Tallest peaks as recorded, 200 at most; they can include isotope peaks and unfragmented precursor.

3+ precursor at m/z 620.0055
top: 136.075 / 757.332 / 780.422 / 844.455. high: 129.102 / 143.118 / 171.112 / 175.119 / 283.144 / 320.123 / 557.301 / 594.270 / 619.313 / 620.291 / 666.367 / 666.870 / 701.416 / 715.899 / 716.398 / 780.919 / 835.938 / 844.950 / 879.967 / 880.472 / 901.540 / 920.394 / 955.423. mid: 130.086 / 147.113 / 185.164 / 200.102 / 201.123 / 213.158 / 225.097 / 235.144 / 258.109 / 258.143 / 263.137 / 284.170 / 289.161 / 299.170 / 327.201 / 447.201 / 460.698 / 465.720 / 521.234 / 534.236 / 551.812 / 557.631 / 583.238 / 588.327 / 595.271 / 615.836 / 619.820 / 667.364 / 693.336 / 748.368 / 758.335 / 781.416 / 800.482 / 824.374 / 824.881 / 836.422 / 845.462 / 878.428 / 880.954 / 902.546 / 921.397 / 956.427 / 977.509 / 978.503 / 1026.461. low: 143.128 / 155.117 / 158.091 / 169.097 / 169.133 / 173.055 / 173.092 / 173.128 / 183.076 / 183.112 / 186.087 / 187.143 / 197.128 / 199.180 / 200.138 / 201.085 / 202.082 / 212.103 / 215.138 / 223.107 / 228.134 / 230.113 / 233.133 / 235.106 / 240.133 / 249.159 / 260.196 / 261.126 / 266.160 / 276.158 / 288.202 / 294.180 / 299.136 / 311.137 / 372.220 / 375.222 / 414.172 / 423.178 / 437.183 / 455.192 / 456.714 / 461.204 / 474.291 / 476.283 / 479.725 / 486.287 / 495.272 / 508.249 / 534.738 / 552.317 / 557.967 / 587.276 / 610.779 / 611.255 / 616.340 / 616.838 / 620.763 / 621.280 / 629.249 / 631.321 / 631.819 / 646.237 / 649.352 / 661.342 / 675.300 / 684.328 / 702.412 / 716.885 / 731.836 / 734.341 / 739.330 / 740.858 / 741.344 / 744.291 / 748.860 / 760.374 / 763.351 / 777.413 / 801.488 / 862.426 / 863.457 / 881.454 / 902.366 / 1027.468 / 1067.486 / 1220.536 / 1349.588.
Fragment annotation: y(1) (175.119); y(2) (288.202); y(4) (476.283); y(8) 2+ (495.272); y(9) 2+ (551.812); y(10) 2+ (615.836); y(11) 2+ (666.367); y(12) 2+ (715.899); y(13) 2+ (780.422); y(14) 2+ (844.455); y(15) 2+ (879.967); b(2) (171.112); b(3) (299.170); y(1)-NH3 (158.091); y(3)-NH3 (372.220); y(14)-NH3 2+ (835.938); a(2) (143.118); y(9) 2+ isotope (552.317); y(10) 2+ isotope (616.340); y(10) 2+ 2nd isotope (616.838); y(11) 2+ isotope (666.870); y(12) 2+ isotope (716.398); y(13) 2+ isotope (780.919); y(13) 2+ 2nd isotope (781.416); y(14) 2+ isotope (844.950); y(15) 2+ isotope (880.472)
Rank 1: VAQEVTQLRVEESTLR
Estimated probability: 99%
Modified residues: none
Calculated monoisotopic mass: 1856.9956 Da
Bond coverage: 11 of 15
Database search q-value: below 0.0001
Neutral mass: 1856.995 Da
Order not shown by the fragments: R9-E12, S13-T14
Probable second peptide in the scan: SHM(ox)KEDTLTVLNVVEK (3+, m/z 620.32): y(1) (147.113); b(2) (225.097); y(3) (375.222); y(4) (474.291); y(6) (701.416); b(6) (744.291); y(7) (800.482)

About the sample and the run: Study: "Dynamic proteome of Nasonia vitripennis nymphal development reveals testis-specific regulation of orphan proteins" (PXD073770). The sample derives from Nasonia vitripennis. Enzyme used for proteolysis: trypsin. Instrument for these spectra: Q Exactive HF.